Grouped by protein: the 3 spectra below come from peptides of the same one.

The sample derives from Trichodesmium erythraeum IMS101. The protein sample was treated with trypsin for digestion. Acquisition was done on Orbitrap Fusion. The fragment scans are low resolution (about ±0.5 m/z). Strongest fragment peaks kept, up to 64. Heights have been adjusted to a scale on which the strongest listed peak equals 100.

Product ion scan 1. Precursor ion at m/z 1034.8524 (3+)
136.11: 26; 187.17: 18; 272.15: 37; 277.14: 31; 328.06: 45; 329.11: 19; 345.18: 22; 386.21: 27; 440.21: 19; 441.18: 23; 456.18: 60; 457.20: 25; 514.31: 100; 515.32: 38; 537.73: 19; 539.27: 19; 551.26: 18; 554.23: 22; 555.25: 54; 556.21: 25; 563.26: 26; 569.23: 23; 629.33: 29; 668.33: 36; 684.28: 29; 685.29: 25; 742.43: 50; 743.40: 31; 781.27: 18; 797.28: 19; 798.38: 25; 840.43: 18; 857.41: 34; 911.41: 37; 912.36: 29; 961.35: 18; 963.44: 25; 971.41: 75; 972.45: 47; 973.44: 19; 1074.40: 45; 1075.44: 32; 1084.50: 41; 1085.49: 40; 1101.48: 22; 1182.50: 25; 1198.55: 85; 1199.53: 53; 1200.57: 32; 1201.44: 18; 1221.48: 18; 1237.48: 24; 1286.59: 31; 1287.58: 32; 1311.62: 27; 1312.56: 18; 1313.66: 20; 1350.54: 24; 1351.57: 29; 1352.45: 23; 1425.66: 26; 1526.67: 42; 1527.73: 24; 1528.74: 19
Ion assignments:
272.15	y2 +PR
386.21	y3 +N
514.31	y4 +K
629.33	y5 +D
742.43	y6 +I
857.41	y7 +D
971.41	y8 +N
1084.50	y9 +I
1198.55	y10 +N
1311.62	y11 +L
1425.66	y12 +N
1526.67	y13 +T
441.18	b4
569.23	b5 +Q
668.33	b6 +V
797.28	b7 +E
911.41	b8 +N
456.18	b8(2+)
1074.40	b9 +Y
537.73	b9(2+)
1221.48	b10 +F
1350.54	b11 +E
1237.48	b21(2+)
840.43	y7-NH3
551.26	b5-H2O
136.11	immonium Y
515.32	y4 13C
743.40	y6 13C
972.45	y8 13C
1075.44	b9 13C
1199.53	y10 13C
1312.56	y11 13C
1527.73	y13 13C
Candidates, best first:
- IPDDQVENYFELLTNLNINDIDKNPR - confident

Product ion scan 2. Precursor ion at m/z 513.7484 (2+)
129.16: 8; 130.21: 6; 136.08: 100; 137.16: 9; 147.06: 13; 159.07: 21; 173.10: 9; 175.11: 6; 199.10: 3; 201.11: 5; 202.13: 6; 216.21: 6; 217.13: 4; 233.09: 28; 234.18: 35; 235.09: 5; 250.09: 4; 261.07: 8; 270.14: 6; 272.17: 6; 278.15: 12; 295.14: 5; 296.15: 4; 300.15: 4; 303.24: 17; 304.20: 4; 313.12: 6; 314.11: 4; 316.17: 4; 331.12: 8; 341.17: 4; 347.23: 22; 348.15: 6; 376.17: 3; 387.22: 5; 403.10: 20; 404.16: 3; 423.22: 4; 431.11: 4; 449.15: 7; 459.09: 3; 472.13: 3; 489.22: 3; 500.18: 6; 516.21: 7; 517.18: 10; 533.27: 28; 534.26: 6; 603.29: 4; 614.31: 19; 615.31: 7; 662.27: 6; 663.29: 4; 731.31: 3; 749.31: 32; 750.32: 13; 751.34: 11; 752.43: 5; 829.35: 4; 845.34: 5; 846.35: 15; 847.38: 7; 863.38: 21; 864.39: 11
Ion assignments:
147.06	y1 +K
234.18	y2 +S
347.23	y3 +L
533.27	y4 +W
749.31	y6 +SE
863.38	y7 +N
278.15	b2 +YN
129.16	y1-H2O
516.21	y4-NH3
731.31	y6-H2O
845.34	y7-H2O
846.35	y7-NH3
261.07	b2-NH3
250.09	a2
159.07	immonium W
534.26	y4 13C
750.32	y6 13C
847.38	y7-NH3 13C
864.39	y7 13C
Candidates, best first:
- YNSEWLSK - confident

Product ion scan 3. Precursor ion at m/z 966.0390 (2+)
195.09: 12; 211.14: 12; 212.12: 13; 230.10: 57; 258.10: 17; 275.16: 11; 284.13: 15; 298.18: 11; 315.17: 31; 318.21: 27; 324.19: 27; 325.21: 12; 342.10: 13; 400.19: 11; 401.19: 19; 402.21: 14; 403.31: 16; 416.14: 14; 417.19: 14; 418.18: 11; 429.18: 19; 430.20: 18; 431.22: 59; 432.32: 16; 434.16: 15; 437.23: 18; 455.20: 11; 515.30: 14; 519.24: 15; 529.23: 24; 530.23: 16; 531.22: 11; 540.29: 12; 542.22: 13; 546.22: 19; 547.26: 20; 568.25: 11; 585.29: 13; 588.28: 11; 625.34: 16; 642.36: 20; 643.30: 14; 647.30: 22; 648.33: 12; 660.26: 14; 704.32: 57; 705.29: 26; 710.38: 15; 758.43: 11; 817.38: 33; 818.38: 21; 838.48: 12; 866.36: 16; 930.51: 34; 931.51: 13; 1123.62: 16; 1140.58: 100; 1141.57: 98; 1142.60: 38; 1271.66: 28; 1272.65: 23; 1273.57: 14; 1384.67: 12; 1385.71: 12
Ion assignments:
275.16	y2 +QK
431.22	y4 +GV
546.22	y5 +D
647.30	y6 +T
704.32	y7 +G
817.38	y8 +L
930.51	y9 +L
1140.58	y11 +PI
1271.66	y12 +M
1384.67	y13 +L
230.10	b2 +TQ
434.16	b4 +FG
547.26	b5 +L
660.26	b6 +L
258.10	y2-NH3
1123.62	y11-NH3
212.12	b2-H2O
416.14	b4-H2O
417.19	b4-NH3
642.36	b6-H2O
519.24	a5
529.23	b5-H2O or y5-NH3
432.32	y4 13C
648.33	y6 13C
705.29	y7 13C
818.38	y8 13C
931.51	y9 13C
1272.65	y12 13C
Candidates, best first:
- TQFGLLMPILLGTDGVQK - confident

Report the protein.
Tyrosine--tRNA ligase (tyrS, Q119C0).

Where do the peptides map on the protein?
YNSEWLSK (131-138), TQFGLLMPILLGTDGVQK (219-236), IPDDQVENYFELLTNLNINDIDKNPR (261-286).

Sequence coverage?
13% of the protein: 52 of 405 residues.